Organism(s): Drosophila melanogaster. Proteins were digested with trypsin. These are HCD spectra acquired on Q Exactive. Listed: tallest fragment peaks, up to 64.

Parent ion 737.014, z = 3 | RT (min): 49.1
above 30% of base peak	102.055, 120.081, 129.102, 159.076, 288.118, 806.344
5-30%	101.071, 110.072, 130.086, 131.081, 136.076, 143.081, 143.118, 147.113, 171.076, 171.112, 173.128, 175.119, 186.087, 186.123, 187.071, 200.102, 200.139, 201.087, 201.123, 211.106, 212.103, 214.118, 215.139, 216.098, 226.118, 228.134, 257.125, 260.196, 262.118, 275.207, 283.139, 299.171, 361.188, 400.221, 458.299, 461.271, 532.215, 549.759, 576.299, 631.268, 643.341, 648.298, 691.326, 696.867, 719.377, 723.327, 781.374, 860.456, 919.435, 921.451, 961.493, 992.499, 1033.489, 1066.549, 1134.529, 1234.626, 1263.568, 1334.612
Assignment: TGEFNVVQAETNIN[+0.9840]DDGEKK
Estimated confidence: 99%
Runners-up: n/a
Calculated mass: 2208.0182 Da
Intensity explained: 55%
Bond coverage: 13 of 19
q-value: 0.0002
Source protein: GEO09167p1 (Nph, Q9VAC4)
Species: Drosophila melanogaster
Measured neutral mass: 2208.020 Da
Fragment annotation: y1 at 147.113, y2 at 275.207, y4 at 461.271, y5 at 576.299, y6 at 691.326, y7 at 806.344, y8 at 919.435, y10 at 1134.529, y11 at 1263.568, y12 at 1334.612, y14 2+ at 781.374, b2 at 159.076, b3 at 288.118, b6 at 648.298, y1-H2O at 129.102, y1-NH3 at 130.086, y13-NH3 2+ at 723.327, b6-NH3 at 631.268, a2 at 131.081, internal VQA at 299.171, internal FNV at 361.188, imm Q at 101.071, imm E at 102.055, imm F at 120.081